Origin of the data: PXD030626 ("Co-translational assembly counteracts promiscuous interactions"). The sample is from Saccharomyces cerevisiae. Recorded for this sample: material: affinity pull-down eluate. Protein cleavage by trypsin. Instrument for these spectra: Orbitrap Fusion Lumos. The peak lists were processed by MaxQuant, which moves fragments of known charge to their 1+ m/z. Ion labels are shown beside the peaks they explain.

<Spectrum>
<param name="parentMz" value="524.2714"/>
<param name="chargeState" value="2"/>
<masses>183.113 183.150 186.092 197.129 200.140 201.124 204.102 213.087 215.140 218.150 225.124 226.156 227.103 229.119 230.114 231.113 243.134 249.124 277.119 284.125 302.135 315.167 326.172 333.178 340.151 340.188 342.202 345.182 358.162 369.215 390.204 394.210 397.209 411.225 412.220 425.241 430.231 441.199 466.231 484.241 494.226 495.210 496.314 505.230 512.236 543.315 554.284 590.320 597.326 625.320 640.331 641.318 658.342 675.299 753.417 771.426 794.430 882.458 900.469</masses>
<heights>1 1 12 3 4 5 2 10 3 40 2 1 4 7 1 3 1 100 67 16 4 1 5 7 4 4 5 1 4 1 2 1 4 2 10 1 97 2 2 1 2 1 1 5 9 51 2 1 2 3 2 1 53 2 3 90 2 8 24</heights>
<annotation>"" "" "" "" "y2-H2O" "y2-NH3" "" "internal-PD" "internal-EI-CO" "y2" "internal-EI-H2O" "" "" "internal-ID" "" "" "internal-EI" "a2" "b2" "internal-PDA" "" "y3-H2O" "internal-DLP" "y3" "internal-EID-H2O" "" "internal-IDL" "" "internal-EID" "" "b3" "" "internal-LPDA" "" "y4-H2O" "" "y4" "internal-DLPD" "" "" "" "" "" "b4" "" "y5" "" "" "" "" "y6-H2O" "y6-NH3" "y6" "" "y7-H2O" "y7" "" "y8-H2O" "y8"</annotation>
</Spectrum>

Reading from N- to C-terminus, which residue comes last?
That is lysine (K).

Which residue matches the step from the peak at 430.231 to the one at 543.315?
The gap equals 113.084 and corresponds to leucine or isoleucine (L/I), which has a residue mass of 113.084.

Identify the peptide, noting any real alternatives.
1. FEIDLPDAK, 0.99

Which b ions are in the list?
b2, b3 and b4.